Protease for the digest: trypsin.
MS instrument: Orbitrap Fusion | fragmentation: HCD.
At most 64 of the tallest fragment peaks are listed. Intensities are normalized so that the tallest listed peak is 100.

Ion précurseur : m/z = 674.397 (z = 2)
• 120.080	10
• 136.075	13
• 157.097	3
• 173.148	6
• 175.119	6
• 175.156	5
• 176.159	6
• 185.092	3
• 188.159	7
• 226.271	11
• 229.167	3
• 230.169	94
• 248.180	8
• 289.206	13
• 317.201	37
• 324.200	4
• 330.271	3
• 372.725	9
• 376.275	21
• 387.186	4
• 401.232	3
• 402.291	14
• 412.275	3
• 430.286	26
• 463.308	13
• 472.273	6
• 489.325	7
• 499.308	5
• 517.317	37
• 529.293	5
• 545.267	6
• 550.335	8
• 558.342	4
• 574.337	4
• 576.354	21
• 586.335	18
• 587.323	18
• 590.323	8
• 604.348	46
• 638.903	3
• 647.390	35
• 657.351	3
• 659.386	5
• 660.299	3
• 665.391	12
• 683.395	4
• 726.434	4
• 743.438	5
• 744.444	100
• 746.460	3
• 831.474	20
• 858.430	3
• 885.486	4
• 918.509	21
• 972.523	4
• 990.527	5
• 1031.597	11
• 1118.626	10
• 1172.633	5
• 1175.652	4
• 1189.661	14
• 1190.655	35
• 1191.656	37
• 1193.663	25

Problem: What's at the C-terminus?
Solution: K = lysine.

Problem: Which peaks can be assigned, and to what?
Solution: 376.28 y(1) +K[TMT6plex]; 463.31 y(2) +S; 550.34 y(3) +S; 647.39 y(4) +P; 324.20 y(4)^2; 744.44 y(5) +P; 372.73 y(5)^2; 831.47 y(6) +S; 918.51 y(7) +S; 1031.60 y(8) +L; 317.20 b(1) +[TMT6plex]-S; 430.29 b(2) +L; 517.32 b(3) +S; 604.35 b(4) +S; 885.49 b(7) +PPS; 972.52 b(8) +S; 726.43 y(5)-H2O; 412.28 b(2)-H2O; 499.31 b(3)-H2O; 586.34 b(4)-H2O; 683.40 b(5)-H2O; 289.21 a(1); 402.29 a(2); 489.33 a(3); 576.35 a(4); 665.39 parent-H2O^2; 157.10 int SP-CO; 185.09 int SP; 230.17 intact tag

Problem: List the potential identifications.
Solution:
1. [TMT6plex]-SLSSPPSSK[TMT6plex], 99%